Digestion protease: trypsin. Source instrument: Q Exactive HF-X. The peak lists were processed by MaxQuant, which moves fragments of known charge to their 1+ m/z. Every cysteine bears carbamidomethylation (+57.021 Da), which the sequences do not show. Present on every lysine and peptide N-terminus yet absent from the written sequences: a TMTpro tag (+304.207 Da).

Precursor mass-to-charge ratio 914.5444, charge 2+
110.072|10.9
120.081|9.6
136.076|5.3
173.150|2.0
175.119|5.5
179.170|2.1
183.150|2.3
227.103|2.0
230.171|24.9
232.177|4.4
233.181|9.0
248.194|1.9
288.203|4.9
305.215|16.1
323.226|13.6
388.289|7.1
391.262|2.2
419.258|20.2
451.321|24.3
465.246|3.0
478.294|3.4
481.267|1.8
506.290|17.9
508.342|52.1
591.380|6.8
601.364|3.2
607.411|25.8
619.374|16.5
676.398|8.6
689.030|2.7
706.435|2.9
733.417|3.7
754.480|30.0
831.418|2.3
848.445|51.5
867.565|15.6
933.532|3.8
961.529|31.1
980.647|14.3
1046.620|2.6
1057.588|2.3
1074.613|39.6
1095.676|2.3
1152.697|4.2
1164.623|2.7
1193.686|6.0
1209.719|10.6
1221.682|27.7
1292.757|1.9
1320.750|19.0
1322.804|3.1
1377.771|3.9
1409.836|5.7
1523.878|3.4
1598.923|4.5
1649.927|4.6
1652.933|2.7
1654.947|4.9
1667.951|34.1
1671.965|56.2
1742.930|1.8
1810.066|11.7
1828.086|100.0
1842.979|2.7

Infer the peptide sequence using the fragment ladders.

Taking the precursor at m/z 914.5444 with its charge of 2+, we get a neutral mass of 1827.074 Da.

y fragments, read from the C-terminus, starting with one water and one proton (19.018):
y1 451.321: +432.303 = K(+304.21)
y2 508.342: +57.021 = G
y3 607.411: +99.069 = V
y4 754.480: +147.069 = F
y5 867.565: +113.085 = L/I
y6 980.647: +113.082 = L/I
y7 1095.676: +115.029 = D
y8 1152.697: +57.021 = G
y9 1209.719: +57.022 = G
y10 1322.804: +113.085 = L/I
y11 1409.836: +87.032 = S
Gap between the last y ion and the whole peptide (MH+): 418.25 = N with the terminal +304.21

The b-ion series, read from the N-terminus, with a start of 1.007 (one proton):
b1 419.258: +418.251 = N with the terminal +304.21
b2 506.290: +87.032 = S
b3 619.374: +113.084 = L/I
b4 676.398: +57.024 = G
b5 733.417: +57.019 = G
b6 848.445: +115.028 = D
b7 961.529: +113.084 = L/I
b8 1074.613: +113.084 = L/I
b9 1221.682: +147.069 = F
b10 1320.750: +99.068 = V
b11 1377.771: +57.021 = G
Going from the last b ion to the whole peptide (MH+ minus water): 432.30 = K(+304.21)

NSLGGDILFVGK matches; calculated mass 1827.075 Da. The mass differences alone cannot distinguish L from I.

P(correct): 99%
Assigned peaks: 451.321: y1, 508.342: y2, 607.411: y3, 754.480: y4, 867.565: y5, 980.647: y6, 1095.676: y7, 1152.697: y8, 1209.719: y9, 1322.804: y10, 1409.836: y11, 419.258: b1, 506.290: b2, 619.374: b3, 676.398: b4, 733.417: b5, 848.445: b6, 961.529: b7, 1074.613: b8, 1221.682: b9, 1320.750: b10, 1377.771: b11, 601.364: b3-H2O, 831.418: b6-NH3, 1057.588: b8-NH3, 391.262: a1, 478.294: a2, 591.380: a3, 933.532: a7, 1046.620: a8, 1193.686: a9, 1292.757: a10, 1828.086: precursor, 120.081: Imm-F, 305.215: cleaved tag